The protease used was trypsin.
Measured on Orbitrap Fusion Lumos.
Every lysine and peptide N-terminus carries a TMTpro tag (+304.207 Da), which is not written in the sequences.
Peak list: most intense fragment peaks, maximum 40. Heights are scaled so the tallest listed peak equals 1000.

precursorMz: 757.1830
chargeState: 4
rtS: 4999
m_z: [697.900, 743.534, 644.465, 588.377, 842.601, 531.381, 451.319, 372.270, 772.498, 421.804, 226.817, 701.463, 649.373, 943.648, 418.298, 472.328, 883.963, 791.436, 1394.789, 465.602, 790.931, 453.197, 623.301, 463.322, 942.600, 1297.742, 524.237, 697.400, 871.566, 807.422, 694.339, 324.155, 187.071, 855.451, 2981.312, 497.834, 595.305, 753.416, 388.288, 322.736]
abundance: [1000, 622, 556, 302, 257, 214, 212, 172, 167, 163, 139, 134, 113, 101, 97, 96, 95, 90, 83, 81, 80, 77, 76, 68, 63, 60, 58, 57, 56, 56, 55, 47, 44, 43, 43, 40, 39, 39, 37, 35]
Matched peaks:
697.900 → y10^2+
743.534 → b4
644.465 → b3
588.377 → y2
842.601 → b5
531.381 → b2
451.319 → y1
772.498 → y4
701.463 → y3
649.373 → y9^2+
943.648 → b6
418.298 → b1
883.963 → y14^2+
791.436 → y12^2+ M+1
1394.789 → y10
465.602 → y10^3+
790.931 → y12^2+
453.197 → int EPPE
623.301 → int PPEEAV
942.600 → y6
1297.742 → y9
524.237 → int PPEEA
871.566 → y5
324.155 → int EPP
187.071 → int GE
855.451 → y13^2+
753.416 → y11-18^2+
First choice: LLIVVTSTQGEGEPPEEAVALHK
Confidence: 0.99
Mods: only the fixed ones
Elemental formula: C123[13C]14H227N29[15N]4O42
Calculated mass: 3024.6992 Da
Explained intensity: 83%
Bond coverage: 17 of 22
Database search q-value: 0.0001
Residues whose order the peaks leave open: S7-Q9, G12-E13, P15-E17